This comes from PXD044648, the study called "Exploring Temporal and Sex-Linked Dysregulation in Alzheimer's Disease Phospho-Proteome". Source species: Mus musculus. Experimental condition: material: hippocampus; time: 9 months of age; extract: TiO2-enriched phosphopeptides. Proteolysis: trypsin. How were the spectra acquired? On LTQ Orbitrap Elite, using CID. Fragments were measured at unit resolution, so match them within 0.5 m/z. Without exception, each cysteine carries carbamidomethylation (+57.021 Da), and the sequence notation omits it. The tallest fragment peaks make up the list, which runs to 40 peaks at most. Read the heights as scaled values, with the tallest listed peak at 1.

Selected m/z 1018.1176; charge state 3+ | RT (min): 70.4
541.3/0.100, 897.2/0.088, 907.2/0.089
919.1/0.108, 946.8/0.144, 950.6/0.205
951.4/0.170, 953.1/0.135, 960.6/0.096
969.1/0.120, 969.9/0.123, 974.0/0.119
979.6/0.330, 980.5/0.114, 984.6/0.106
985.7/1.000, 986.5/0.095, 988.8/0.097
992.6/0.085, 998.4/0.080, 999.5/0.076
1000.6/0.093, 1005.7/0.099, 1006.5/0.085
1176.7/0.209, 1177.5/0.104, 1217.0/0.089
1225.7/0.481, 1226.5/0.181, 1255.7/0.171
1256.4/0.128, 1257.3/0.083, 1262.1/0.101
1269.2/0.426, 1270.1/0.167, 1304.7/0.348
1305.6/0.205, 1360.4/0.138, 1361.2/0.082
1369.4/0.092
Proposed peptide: DSLEASPVLEDNSSHKT[Phospho]PDS[Phospho]LEPSPLK (prob. 25%) or DSLEASPVLEDNSS[Phospho]HKTPDS[Phospho]LEPSPLK (prob. 10%) or DSLEASPVLEDNSSHKT[Phospho]PDSLEPS[Phospho]PLK (prob. 10%) or DSLEASPVLEDNS[Phospho]SHKTPDS[Phospho]LEPSPLK (prob. 10%)
The fragments leave the site open.
Observed mass: 3051.331 Da
Interpreted peaks (first sequence):
541.3/0.100 (y5), 897.2/0.088 (b17-H3PO4^2), 907.2/0.089 (unknown)
919.1/0.108 (unknown), 946.8/0.144 (unknown), 950.6/0.205 (y8)
951.4/0.170 (unknown), 953.1/0.135 (unknown), 960.6/0.096 (unknown)
969.1/0.120 (unknown), 969.9/0.123 (unknown), 974.0/0.119 (unknown)
979.6/0.330 (unknown), 980.5/0.114 (unknown), 984.6/0.106 (unknown)
985.7/1.000 (prec-H3PO4^3), 986.5/0.095 (unknown), 988.8/0.097 (unknown)
992.6/0.085 (unknown), 998.4/0.080 (unknown), 999.5/0.076 (unknown)
1000.6/0.093 (unknown), 1005.7/0.099 (unknown), 1006.5/0.085 (y17^2)
1176.7/0.209 (unknown), 1177.5/0.104 (unknown), 1217.0/0.089 (unknown)
1225.7/0.481 (y21^2), 1226.5/0.181 (unknown), 1255.7/0.171 (y23-H3PO4^2)
1256.4/0.128 (b23-H3PO4^2 or b22^2), 1257.3/0.083 (unknown), 1262.1/0.101 (unknown)
1269.2/0.426 (y22^2), 1270.1/0.167 (unknown), 1304.7/0.348 (y23^2)
1305.6/0.205 (unknown), 1360.4/0.138 (unknown), 1361.2/0.082 (unknown)
1369.4/0.092 (y24^2)